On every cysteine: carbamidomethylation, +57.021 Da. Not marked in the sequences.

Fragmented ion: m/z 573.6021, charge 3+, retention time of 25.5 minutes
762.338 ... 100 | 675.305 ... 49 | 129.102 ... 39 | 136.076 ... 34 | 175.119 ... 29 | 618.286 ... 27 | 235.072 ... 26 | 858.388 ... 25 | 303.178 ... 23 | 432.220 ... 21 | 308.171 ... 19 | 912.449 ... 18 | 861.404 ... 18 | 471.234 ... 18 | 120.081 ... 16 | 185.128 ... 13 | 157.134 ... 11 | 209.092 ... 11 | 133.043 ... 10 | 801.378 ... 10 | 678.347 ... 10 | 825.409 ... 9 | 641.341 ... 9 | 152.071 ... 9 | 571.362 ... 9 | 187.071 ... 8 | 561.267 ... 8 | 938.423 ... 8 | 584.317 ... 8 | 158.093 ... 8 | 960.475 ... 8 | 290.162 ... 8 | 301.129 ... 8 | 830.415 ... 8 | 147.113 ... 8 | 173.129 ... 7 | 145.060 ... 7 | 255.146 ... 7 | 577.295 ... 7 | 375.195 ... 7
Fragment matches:
y1+ 175.119
y3+ 303.178
y4+ 432.220
y5+ 561.267
y6+ 618.286
y7+ 675.305
y8+ 762.338
y9+ 861.404
b3+ 308.171
b4+ 471.234
b5+ 584.317
b6+ 641.341
b7+ 801.378
b8+ 858.388
y1-NH3+ 158.093
y6-NH3++ 301.129
b3-H2O+ 290.162
internal-SG 145.060
internal-GE 187.071
C(cam) immonium 133.043
Y immonium 136.076
Proposed sequence: GIHYLGCGVSGGEEGAR (high, 99%)
Modified residues: only the fixed ones | Elemental formula: C71H111N23O25S | Calculated mass: 1717.7842 Da | Explained intensity: 66% | Backbone bonds with an ion: 13 of 16 | Species: Elysia crispata | Observed mass: 1717.784 Da | Order taken from the database: G1-H3, G15-A16

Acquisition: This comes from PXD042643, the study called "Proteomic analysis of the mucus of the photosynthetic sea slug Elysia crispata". The sample analysed here came from Elysia crispata. Sample conditions: material: mucus; time: adult. Cleavage enzyme: trypsin. Fragmentation: HCD; instrument: Q Exactive.